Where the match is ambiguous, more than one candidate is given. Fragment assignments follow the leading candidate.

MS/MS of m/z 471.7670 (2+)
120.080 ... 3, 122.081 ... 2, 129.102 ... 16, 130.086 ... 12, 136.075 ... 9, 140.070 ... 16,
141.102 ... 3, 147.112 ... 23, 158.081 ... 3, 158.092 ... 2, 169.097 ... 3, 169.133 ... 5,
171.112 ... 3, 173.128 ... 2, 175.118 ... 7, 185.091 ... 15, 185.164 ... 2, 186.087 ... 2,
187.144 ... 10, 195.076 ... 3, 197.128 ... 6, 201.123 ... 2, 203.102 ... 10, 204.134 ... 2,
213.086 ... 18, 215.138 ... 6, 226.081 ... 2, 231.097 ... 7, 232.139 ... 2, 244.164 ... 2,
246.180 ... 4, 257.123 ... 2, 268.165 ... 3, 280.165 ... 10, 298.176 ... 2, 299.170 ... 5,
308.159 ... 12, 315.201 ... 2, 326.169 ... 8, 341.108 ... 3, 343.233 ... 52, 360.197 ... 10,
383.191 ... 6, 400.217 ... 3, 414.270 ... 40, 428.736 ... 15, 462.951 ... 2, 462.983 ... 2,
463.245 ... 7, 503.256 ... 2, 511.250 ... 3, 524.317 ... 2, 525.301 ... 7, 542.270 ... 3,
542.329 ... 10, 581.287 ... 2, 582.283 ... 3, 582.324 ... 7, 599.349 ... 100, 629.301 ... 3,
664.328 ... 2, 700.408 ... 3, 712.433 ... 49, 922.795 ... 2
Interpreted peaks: 147.112 y1 +K, 246.180 y2 +V, 343.233 y3 +P, 414.270 y4 +A, 542.329 y5 +Q, 599.349 y6 +G, 712.433 y7 +L, 231.097 b2 +ET, 129.102 y1-H2O, 130.086 y1-NH3, 525.301 y5-NH3, 582.324 y6-NH3, 213.086 b2-H2O, 326.169 b3-H2O, 383.191 b4-H2O, 511.250 b5-H2O, 582.283 b6-H2O, 203.102 a2, 141.102 int(AP-CO), 158.092 int(GQ-CO), 169.097 int(AP), 169.133 int(PV-CO), 171.112 int(LG), 186.087 int(GQ), 187.144 int(TL-CO), 197.128 int(PV), 215.138 int(TL), 257.123 int(GQA), 268.165 int(APV), 299.170 int(LGQ), 400.217 int(TLGQ)
Shortlist:
1. ETLGQAPVK (0.99)
Calculated mass: 941.5182 Da; Matched intensity: 73%; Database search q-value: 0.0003; Measured neutral mass: 941.519 Da; Residues whose order the peaks leave open: E1-T2

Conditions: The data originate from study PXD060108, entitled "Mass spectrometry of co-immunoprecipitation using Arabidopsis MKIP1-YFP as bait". The sample comes from Arabidopsis thaliana. Conditions of this sample: strain: Col-0; extract: anti-YFP co-immunoprecipitate. Protease: trypsin. Spectra from Q Exactive. Processing: isotope clusters collapsed and converted to charge 1; other peaks left as measured.